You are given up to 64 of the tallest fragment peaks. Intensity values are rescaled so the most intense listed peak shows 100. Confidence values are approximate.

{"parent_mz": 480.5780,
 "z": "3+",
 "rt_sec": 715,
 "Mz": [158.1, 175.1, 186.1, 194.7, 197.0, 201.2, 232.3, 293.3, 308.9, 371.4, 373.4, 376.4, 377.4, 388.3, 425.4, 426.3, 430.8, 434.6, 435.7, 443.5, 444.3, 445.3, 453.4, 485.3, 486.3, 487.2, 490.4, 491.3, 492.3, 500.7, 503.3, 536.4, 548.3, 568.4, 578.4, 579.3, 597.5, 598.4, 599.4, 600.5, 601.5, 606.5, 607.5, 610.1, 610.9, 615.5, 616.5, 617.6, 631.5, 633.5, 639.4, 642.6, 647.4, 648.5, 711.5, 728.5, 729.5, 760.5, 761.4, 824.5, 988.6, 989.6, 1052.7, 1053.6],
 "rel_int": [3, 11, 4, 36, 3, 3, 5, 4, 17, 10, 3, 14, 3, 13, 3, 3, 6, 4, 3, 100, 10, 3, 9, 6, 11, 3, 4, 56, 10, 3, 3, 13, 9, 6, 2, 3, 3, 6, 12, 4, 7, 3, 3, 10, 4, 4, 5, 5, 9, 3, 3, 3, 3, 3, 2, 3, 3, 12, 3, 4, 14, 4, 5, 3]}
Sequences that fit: {"[+304.2054]-AN[+0.9840]GM[+15.9949]ELDGRR": "95%"}
Modifications: an iTRAQ 8-plex tag on the N-terminus, deamidation on N2 and oxidation on M4
Precursor error: -1.4 ppm
Matched intensity: 43%
Cleavages seen: 8 of 9
Observed mass: 1438.712 Da
Order taken from the database: G8-R9
Assignments:
175.1	y1+
388.3	y3+
194.7	y3++
503.3	y4+
616.5	y5+
308.9	y5++
373.4	y6++
376.4	b1+
491.3	b2+
548.3	b3+
824.5	b5+
1052.7	b7+
633.5	b9++
158.1	y1-NH3+
485.3	y4-H2O+
486.3	y4-NH3+
599.4	y5-NH3+
377.4	b1+ 13C
487.2	y4-NH3+ 13C
492.3	b2+ 13C
600.5	y5-NH3+ 13C
1053.6	b7+ 13C

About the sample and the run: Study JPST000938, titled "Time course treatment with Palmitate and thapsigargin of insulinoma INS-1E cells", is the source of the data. The sample originates from Rattus rattus. Experimental condition: material: INS-1E insulinoma cells; strain: INS-1E. Digest: trypsin. Measured on LTQ Orbitrap Velos (CID). Expect fragment mass errors of up to 0.5 m/z.